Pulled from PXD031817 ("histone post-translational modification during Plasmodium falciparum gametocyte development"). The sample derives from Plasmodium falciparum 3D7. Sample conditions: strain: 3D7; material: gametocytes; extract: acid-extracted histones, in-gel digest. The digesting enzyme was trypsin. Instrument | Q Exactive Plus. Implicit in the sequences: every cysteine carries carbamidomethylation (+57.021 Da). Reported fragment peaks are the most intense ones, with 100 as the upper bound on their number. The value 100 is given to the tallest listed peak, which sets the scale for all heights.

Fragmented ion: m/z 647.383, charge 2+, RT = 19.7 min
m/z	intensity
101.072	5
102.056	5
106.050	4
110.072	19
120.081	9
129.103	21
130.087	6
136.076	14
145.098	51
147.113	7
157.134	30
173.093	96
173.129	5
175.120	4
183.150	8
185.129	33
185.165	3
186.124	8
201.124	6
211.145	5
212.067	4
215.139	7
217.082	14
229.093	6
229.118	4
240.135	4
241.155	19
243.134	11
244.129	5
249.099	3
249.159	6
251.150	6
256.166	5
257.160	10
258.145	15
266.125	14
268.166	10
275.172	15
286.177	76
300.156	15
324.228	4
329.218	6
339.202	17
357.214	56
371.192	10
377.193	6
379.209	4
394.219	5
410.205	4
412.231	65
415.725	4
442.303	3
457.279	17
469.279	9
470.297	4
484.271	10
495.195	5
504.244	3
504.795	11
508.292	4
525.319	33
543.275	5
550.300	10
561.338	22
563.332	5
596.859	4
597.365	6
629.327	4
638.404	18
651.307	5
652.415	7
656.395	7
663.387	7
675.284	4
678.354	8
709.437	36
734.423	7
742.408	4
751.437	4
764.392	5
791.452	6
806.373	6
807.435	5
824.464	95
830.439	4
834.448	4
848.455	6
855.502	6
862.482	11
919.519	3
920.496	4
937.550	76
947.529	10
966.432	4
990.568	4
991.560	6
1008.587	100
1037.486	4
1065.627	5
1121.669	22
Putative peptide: TAIAIDAIIHQK (0.99)
Formula: C58H100N16O17
Intensity explained: 75%
Cleavages seen: 11 of 11
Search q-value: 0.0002
Protein match: ATP synthase subunit alpha (PF3D7_0217100, O96252)
Species: Plasmodium falciparum
Measured neutral mass: 1292.751 Da
Residues the ladder does not order: none
Assignments: 101.07 = imm(Q), 110.07 = imm(H), 129.10 = y1-H2O, 130.09 = y1-NH3, 145.10 = a2, 147.11 = y1, 157.13 = int(AI-CO), 173.09 = b2, 185.13 = int(AI), 201.12 = int(ID-CO), 229.12 = int(ID), 251.15 = int(IH), 256.17 = int(AIA), 257.16 = y2-H2O, 258.15 = y2-NH3, 266.13 = int(HQ), 268.17 = b3-H2O, 275.17 = y2, 286.18 = b3, 300.16 = int(AID), 329.22 = a4, 339.20 = b4-H2O, 357.21 = b4, 371.19 = int(AIDA), 379.21 = int(IHQ), 394.22 = y3-H2O, 412.23 = y3, 442.30 = a5, 469.28 = y8^2, 470.30 = b5, 504.80 = y9^2, 508.29 = y4-NH3, 525.32 = y4, 561.34 = y10^2, 596.86 = y11^2, 597.37 = y11^2 M+1, 638.40 = y5, 709.44 = y6, 751.44 = b8-H2O, 807.44 = y7-NH3, 824.46 = y7, 937.55 = y8, 990.57 = y9-H2O, 991.56 = y9-NH3, 1008.59 = y9, 1121.67 = y10